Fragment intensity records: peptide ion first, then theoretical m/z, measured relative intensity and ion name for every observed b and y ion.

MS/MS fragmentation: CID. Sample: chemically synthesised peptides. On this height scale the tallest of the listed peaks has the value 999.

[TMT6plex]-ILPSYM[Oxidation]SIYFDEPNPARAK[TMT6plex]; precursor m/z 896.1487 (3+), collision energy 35
343.254   222 <b1>;
456.338   333 <b2>;
491.803   777 <y7²⁺>;
556.325   999 <y8²⁺>;
803.486   111 <b5>;
868.962   111 <y13²⁺>;
982.600   111 <y7>;
1116.054   555 <y17²⁺>;
1172.596   222 <y18²⁺>;
1575.797   111 <b11>

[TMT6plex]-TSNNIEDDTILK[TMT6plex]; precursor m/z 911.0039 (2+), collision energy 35
331.218   60 <b1>;
376.276   360 <y1>;
418.250   60 <b2>;
489.360   330 <y2>;
531.798   10 <y7²⁺>;
532.293   100 <b3>;
602.444   150 <y3>;
645.361   20 <y9²⁺>;
646.336   250 <b4>;
702.383   60 <y10²⁺>;
703.492   999 <y4>;
745.899   10 <y11²⁺>;
759.420   220 <b5>;
818.518   799 <y5>;
888.462   480 <b6>;
933.545   240 <y6>;
1003.489   729 <b7>;
1062.588   240 <y7>;
1118.516   959 <b8>;
1175.672   190 <y8>;
1219.564   150 <b9>;
1289.715   160 <y9>;
1332.648   260 <b10>;
1403.758   60 <y10>;
1445.732   300 <b11>;
1490.790   140 <y11>

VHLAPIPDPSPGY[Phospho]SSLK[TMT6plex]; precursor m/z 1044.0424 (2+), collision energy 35
350.219   200 <b3>;
376.276   350 <y1>;
421.256   160 <b4>;
422.240   40 <b8²⁺>;
470.766   10 <b9²⁺>;
489.360   50 <y2>;
514.282   20 <b10²⁺>;
518.309   40 <b5>;
562.809   30 <b11²⁺>;
574.284   50 <y8²⁺>;
576.392   30 <y3>;
591.319   20 <b12²⁺>;
622.810   70 <y9²⁺>;
631.393   280 <b6>;
663.424   30 <y4>;
680.323   20 <y10²⁺>;
712.834   30 <b13²⁺>;
728.445   160 <b7>;
756.350   50 <b14²⁺>;
785.392   60 <y12²⁺>;
799.866   80 <b15²⁺>;
833.918   120 <y13²⁺>;
843.472   669 <b8>;
856.408   60 <b16²⁺>;
869.437   210 <y14²⁺>;
906.453   80 <y5>;
925.979   80 <y15²⁺>;
940.525   50 <b9>;
963.475   270 <y6>;
1027.557   789 <b10>;
1060.528   160 <y7>;
1124.610   40 <b11>;
1147.560   70 <y8>;
1181.631   10 <b12>;
1244.613   999 <y9>;
1359.640   110 <y10>;
1424.661   20 <b13>;
1456.692   430 <y11>;
1511.693   30 <b14>;
1569.776   40 <y12>;
1598.725   60 <b15>;
1666.829   130 <y13>;
1711.809   70 <b16>;
1737.866   20 <y14>

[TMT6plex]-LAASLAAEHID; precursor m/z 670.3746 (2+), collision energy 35
343.254   20 <b1>;
384.188   50 <y3>;
384.698   10 <y7²⁺>;
414.291   40 <b2>;
485.328   10 <b3>;
513.230   20 <y4>;
547.314   999 <b9²⁺>;
572.361   20 <b4>;
584.267   30 <y5>;
603.856   519 <b10²⁺>;
655.305   20 <y6>;
685.445   40 <b5>;
756.482   80 <b6>;
768.389   20 <y7>;
827.519   90 <b7>;
926.458   10 <y9>;
956.561   350 <b8>;
997.495   10 <y10>;
1093.620   10 <b9>

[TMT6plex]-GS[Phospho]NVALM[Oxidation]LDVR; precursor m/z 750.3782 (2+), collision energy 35
274.187   999 <y2>;
287.192   40 <b1>;
389.214   40 <y3>;
454.190   90 <b2>;
502.298   40 <y4>;
568.233   30 <b3>;
649.334   90 <y5>;
667.301   230 <b4>;
738.339   110 <b5>;
762.418   90 <y6>;
833.455   220 <y7>;
851.423   180 <b6>;
932.523   60 <y8>;
998.458   60 <b7>;
1046.566   260 <y9>;
1111.542   70 <b8>;
1226.569   639 <b9>;
1325.637   50 <b10>

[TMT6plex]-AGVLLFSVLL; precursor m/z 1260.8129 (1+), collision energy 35
457.297   70 <b3>;
570.381   140 <b4>;
683.465   260 <b5>;
830.534   310 <b6>;
903.591   20 <y8>;
917.566   330 <b7>;
1016.634   450 <b8>;
1129.718   999 <b9>

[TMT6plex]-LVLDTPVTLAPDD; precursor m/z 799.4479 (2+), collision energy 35
249.072   20 <y2>;
343.254   20 <b1>;
346.124   719 <y3>;
417.162   270 <y4>;
442.323   30 <b2>;
530.246   40 <y5>;
555.407   20 <b3>;
631.293   110 <y6>;
670.434   30 <b4>;
730.362   10 <y7>;
771.481   440 <b5>;
827.415   50 <y8>;
928.462   10 <y9>;
967.603   160 <b7>;
1068.650   50 <b8>;
1156.573   30 <y11>;
1181.734   300 <b9>;
1252.771   999 <b10>;
1255.642   40 <y12>

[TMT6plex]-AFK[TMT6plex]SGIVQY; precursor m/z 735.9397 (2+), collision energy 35
301.207   30 <b1>;
310.140   10 <y2>;
446.786   30 <b4²⁺>;
448.276   20 <b2>;
475.297   170 <b5²⁺>;
531.839   250 <b6²⁺>;
581.373   320 <b7²⁺>;
645.403   999 <b8²⁺>;
805.534   30 <b3>;
892.566   10 <b4>;
949.587   20 <b5>;
1023.604   30 <y7>;
1062.671   90 <b6>;
1161.740   100 <b7>;
1170.672   40 <y8>

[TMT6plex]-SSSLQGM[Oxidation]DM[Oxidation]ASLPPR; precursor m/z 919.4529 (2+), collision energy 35
369.224   666 <y3>;
732.409   666 <b5>;
787.413   999 <y7>;
1051.493   999 <b8>;
1469.681   333 <b12>

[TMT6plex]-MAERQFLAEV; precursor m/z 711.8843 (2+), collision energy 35
361.211   70 <b1>;
423.229   70 <b5²⁺>;
432.248   70 <b2>;
496.264   140 <y8²⁺>;
531.783   20 <y9²⁺>;
553.305   370 <b7²⁺>;
561.290   230 <b3>;
578.318   50 <y5>;
588.823   549 <b8²⁺>;
653.345   999 <b9²⁺>;
717.392   30 <b4>;
845.450   70 <b5>;
862.478   170 <y7>;
991.521   40 <y8>;
992.518   70 <b6>;
1062.558   130 <y9>;
1105.603   90 <b7>;
1176.640   100 <b8>